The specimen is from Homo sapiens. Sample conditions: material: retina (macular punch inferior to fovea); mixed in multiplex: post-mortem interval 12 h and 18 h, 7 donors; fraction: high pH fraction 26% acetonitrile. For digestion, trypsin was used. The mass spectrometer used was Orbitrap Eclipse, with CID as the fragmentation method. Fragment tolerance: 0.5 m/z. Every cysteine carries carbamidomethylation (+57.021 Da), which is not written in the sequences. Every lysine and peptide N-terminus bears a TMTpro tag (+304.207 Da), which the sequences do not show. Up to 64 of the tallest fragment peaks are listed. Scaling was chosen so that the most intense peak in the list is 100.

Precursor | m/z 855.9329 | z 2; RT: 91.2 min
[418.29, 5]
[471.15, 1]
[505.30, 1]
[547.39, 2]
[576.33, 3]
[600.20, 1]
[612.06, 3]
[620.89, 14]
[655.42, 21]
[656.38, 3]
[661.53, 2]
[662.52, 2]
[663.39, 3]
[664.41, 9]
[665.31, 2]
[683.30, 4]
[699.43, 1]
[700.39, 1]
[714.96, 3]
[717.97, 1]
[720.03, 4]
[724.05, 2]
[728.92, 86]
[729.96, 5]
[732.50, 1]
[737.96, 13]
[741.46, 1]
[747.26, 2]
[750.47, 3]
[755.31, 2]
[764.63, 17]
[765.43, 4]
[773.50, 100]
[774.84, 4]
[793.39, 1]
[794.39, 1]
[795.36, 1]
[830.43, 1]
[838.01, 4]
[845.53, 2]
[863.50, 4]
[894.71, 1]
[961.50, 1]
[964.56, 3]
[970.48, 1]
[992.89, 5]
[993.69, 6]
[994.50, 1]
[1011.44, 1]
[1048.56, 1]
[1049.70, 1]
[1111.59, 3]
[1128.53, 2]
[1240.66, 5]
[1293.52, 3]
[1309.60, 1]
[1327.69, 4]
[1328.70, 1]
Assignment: LSASSLTM[+15.9949]ESFAF (confidence 99%)
Modified residues: oxidation on M8
Bonds covered: 9 of 12
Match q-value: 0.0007
Organism: Homo sapiens
Measured neutral mass: 1709.851 Da
Order not shown by the fragments: S2-A3, F11-F13
Peaks accounted for:
1293.52,y12
418.29,b1
576.33,b3
663.39,b4
750.47,b5
863.50,b6
964.56,b7
1111.59,b8
1240.66,b9
1327.69,b10
845.53,b6-H2O
1328.70,b10 13C